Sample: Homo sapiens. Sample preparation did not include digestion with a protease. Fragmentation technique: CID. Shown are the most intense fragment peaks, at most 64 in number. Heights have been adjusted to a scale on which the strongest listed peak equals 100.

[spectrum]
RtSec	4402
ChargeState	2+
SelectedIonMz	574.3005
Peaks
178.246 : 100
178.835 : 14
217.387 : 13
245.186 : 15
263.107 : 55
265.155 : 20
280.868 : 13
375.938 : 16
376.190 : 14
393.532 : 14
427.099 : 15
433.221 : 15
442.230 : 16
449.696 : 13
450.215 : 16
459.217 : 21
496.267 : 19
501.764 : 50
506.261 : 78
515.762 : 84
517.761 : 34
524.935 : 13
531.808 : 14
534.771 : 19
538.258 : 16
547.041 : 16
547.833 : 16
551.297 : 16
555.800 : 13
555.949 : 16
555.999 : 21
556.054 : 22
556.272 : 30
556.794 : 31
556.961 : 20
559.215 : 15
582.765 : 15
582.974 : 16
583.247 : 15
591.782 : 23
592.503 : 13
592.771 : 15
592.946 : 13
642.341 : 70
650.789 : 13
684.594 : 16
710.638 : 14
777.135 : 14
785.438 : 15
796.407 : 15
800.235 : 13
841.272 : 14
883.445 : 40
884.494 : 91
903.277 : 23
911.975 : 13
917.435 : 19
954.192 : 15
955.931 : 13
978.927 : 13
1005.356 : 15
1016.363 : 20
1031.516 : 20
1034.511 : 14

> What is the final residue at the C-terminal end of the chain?
Valine, symbol V.

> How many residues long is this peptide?
The peptide has 10 residues.

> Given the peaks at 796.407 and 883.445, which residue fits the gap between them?
A residue mass of 87.032, that of serine (S), matches the observed gap of 87.038.

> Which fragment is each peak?
265.155 is y_2, 506.261 is y_5, 1034.511 is y_9, 517.761 is y_9^2, 642.341 is b_5, 796.407 is b_7, 883.445 is b_8, 442.230 is b_8^2, 515.762 is b_9^2, 433.221 is b_8-18^2

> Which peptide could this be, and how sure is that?
LPFHFPGSFV
Match probability: 0.95

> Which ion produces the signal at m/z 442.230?
The ion b_8^2 gives the peak at m/z 442.230; it corresponds to the first 8 residues (LPFHFPGS), charge 2+.

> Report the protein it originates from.
Protein THEMIS2 (THEMIS2, Q5TEJ8), residues 422 to 431.